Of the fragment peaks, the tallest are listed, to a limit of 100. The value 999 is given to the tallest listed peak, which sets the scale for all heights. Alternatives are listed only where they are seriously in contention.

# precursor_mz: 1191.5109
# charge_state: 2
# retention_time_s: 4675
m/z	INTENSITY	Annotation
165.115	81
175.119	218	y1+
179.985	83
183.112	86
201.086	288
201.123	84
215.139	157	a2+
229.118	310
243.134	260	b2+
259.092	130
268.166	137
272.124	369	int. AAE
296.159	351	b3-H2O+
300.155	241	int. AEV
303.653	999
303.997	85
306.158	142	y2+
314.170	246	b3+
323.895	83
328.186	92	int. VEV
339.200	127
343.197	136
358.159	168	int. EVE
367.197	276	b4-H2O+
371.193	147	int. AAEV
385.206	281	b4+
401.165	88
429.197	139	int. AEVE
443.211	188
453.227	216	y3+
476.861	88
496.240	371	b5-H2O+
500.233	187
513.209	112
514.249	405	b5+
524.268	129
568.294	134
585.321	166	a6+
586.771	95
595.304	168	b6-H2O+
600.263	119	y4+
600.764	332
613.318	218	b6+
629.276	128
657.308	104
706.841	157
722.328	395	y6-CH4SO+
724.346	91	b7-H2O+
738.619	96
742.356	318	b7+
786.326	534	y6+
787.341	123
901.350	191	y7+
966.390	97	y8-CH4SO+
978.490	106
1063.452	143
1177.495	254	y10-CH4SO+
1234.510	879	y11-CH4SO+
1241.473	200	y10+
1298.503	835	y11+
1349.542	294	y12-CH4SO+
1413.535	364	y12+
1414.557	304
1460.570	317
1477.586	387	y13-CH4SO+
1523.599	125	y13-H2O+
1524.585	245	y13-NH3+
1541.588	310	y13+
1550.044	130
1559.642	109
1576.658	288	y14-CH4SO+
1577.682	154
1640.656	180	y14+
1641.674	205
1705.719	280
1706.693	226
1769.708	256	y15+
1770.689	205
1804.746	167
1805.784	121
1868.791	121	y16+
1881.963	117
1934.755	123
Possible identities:
  ELAAEVEVQDGPNEDGEM(ox)FMR - 99%
PTMs: oxidation on M18 | Chemical formula: C98H152N26O39S2 | Theoretical neutral mass: 2381.0151 Da | Intensity explained: 60% | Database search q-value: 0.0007 | Source protein: Cytochrome c1, heme protein, mitochondrial (CYC1, P08574) | Organism: Homo sapiens | Precursor neutral mass: 2381.007 Da | Residues the ladder does not order: E1-L2, P12-E14, G16-E17

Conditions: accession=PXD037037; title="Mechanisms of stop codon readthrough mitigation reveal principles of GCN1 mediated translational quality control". Species in the dataset: Caenorhabditis elegans and Homo sapiens. The digest was prepared with trypsin. Measured on Q Exactive HF (HCD).